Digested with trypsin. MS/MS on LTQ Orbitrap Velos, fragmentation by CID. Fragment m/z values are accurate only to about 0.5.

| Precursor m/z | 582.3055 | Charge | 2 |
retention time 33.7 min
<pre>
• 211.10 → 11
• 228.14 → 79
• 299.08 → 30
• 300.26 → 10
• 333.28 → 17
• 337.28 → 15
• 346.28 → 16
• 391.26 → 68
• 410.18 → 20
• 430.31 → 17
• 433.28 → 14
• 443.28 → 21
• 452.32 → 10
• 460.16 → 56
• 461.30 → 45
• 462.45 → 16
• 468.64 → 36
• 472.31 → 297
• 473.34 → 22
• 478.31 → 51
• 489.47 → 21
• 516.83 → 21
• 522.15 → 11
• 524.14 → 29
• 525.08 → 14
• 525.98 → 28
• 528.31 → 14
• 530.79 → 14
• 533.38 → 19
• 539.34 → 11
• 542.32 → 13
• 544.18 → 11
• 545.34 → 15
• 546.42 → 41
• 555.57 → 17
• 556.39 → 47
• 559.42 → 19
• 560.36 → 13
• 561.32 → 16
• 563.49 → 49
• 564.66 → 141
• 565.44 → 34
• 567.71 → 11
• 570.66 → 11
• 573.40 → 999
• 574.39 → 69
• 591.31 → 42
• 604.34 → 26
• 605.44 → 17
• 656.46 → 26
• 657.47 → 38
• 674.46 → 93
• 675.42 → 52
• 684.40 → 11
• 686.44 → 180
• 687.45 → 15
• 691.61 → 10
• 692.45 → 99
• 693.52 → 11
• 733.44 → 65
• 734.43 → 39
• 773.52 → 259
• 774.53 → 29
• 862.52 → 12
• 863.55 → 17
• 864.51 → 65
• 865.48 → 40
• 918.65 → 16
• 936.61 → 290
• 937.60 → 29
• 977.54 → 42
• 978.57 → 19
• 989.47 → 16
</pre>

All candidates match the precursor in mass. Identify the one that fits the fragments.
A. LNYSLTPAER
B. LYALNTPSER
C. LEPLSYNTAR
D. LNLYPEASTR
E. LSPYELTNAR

Chosen: A (LNYSLTPAER). Looking at matched b and y ions, we get 13 for A, 5 for B, 4 for C, 6 for D and 6 for E.

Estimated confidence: very strong
Labelled peaks: 228.14 is b2, 391.26 is b3, 472.31 is y4, 473.34 is y4 isotope, 478.31 is b4, 525.98 is y9++, 556.39 is y5-NH3, 591.31 is b5, 674.46 is b6-H2O, 686.44 is y6, 687.45 is y6 isotope, 692.45 is b6, 693.52 is b6 isotope, 773.52 is y7, 774.53 is y7 isotope, 936.61 is y8, 937.60 is y8 isotope